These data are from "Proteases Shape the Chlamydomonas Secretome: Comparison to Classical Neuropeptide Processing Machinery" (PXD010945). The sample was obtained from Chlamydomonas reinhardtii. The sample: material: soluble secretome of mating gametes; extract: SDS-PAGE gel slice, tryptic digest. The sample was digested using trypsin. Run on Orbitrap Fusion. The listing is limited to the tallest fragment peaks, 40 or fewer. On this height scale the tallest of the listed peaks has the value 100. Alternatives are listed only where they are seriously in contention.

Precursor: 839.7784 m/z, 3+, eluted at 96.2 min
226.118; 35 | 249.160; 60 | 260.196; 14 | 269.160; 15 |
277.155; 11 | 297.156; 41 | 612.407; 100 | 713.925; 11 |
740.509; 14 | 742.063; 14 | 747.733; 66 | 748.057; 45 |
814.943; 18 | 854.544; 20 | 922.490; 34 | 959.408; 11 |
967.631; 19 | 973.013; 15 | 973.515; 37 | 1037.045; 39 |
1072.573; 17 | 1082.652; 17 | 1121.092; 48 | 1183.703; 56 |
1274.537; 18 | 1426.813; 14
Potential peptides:
- LYPAGATTNSDSGVTDLNKPLAALK | 99%
Theoretical neutral mass: 2516.3122 Da | Share of listed intensity explained: 74% | Backbone bonds with an ion: 14 of 24 | Taxon: Chlamydomonas reinhardtii | Stretches of unproven order: L1-Y2, G5-A6, T8-N9, S10-D11, S12-V14, P20-A23, L24-K25
Fragment annotation: 226.118 [int(PAG)], 249.160 [a2], 260.196 [y2], 277.155 [b2], 297.156 [int(PAGA)], 612.407 [y6], 713.925 [y14^2], 740.509 [y7], 814.943 [y16^2], 854.544 [y8], 922.490 [y18^2], 967.631 [y9], 973.013 [y19^2], 1037.045 [y21^2], 1072.573 [y22^2], 1082.652 [y10], 1121.092 [y23^2], 1183.703 [y11], 1426.813 [y14]